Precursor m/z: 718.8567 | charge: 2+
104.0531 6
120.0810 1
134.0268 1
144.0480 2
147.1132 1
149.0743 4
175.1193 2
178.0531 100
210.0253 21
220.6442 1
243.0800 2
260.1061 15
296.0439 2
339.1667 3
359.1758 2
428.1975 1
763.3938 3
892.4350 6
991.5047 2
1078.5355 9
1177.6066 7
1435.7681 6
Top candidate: MQVSVESTSALER 99%
Modified residues: none
Monoisotopic mass: 1435.6977 Da
Mass error: +0.8 ppm
Matched intensity: 28%
Cleavages seen: 6 of 12
Order not shown by the fragments: M1-Q2, S7-E12
Peak annotations:
104.0531 6 imm M
120.0810 1 unknown
134.0268 1 unknown
144.0480 2 unknown
147.1132 1 unknown
149.0743 4 unknown
175.1193 2 y(1)
178.0531 100 unknown
210.0253 21 unknown
220.6442 1 unknown
243.0800 2 b(2)-NH3
260.1061 15 b(2)
296.0439 2 unknown
339.1667 3 unknown
359.1758 2 b(3)
428.1975 1 b(4)-H2O
763.3938 3 y(7)
892.4350 6 y(8)
991.5047 2 y(9)
1078.5355 9 y(10)
1177.6066 7 y(11)
1435.7681 6 unknown

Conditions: The proteins underwent trypsin digestion. The measurements were made on Orbitrap Fusion. Note that fragments of known charge are reported as if singly charged.